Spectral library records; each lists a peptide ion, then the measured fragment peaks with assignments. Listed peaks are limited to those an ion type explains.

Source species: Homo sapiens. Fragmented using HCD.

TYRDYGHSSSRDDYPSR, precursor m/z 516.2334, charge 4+
175.1199 26 y1
237.1237 11 a2
262.1516 5 y2
342.1791 5 y3-NH3
359.2043 25 y3
421.2217 5 b3
436.1984 22 y11 3+
447.2009 14 b7 2+
455.2076 7 y12 3+
498.2367 5 y8 2+
505.2391 5 y4-NH3
509.5645 11 y13 3+
511.7299 23 precursor-H2O 4+
511.9818 16 precursor-NH3 4+
514.2200 12 b13 3+
522.2695 69 y4
536.2490 46 b4
541.7499 24 y9 2+
576.2648 11 y10-H2O 2+
585.2647 100 y10 2+
653.7939 7 y11 2+
654.2963 11 y16 3+
728.3394 8 a6
752.3261 5 y6
756.3331 50 b6
770.8270 6 b13 2+
Chance of being right: 99%

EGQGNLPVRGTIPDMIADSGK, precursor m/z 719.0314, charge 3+
101.0717 23 immonium Q
102.0558 10 a1
129.1027 18 y1-H2O
130.0868 10 y1-NH3
147.1131 20 y1
169.0609 22 b2-H2O
186.0881 22 internal GQ
204.1356 12 y2
213.0873 22 internal PD
291.1670 35 y3
297.1201 37 b3-H2O
354.1405 11 b4-H2O
406.1951 17 y4
467.2220 64 y9 2+
468.1862 17 b5-H2O
477.2308 27 y5
511.3018 10 internal PVRGT
581.2686 36 b6-H2O
590.3133 11 y6
624.3839 11 internal PVRGTI
721.3528 24 y7
778.9100 100 y15 2+
835.4554 28 y16 2+
836.3935 14 y8
892.4761 16 y17 2+
920.9835 53 y18 2+
933.4349 96 y9
985.0087 9 y19 2+
1091.5588 16 b11-H2O
1109.5754 18 b11
1204.6396 14 b12-H2O
1222.6643 15 b12
Chance of being right: 99%